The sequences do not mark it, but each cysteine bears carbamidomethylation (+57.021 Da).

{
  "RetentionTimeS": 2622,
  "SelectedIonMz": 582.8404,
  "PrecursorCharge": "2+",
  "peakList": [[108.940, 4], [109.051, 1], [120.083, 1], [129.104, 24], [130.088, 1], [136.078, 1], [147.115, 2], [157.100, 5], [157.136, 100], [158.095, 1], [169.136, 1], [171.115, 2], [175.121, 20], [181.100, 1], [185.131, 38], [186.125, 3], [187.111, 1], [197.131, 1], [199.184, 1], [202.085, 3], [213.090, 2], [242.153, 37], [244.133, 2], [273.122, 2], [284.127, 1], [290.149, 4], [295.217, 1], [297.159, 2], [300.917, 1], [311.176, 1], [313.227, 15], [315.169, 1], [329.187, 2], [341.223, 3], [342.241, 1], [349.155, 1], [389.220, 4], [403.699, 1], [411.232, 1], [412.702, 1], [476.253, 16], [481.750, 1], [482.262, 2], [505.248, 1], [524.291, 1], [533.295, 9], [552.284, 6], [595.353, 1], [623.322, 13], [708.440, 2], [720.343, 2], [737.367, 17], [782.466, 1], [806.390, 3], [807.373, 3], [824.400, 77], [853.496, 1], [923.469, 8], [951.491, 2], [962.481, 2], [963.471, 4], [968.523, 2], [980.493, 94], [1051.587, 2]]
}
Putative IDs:
* LAGSQLIATYK (99%)
Intensity explained: 38%; Bond coverage: 9 of 10; Protein match: Peptidase (CNY62_04240, A0A1D2LLK9); Protein positions: 294-304; Observed mass: 1163.666 Da; Residues whose order the peaks leave open: T9-Y10
Peak annotations: 129.104 is y1-H2O; 130.088 is y1-NH3; 136.078 is imm. Y; 147.115 is y1; 157.136 is a2; 185.131 is b2; 242.153 is b3; 273.122 is internal GSQ; 311.176 is b4-H2O; 329.187 is b4; 411.232 is y3; 482.262 is y4; 595.353 is y5; 708.440 is y6; 1051.587 is y10

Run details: Experimental condition: material: bacterial cells; medium: meat simulation medium; time: exponential growth phase. The proteins were cleaved with trypsin. How were the spectra acquired? On Q Exactive HF-X, using HCD.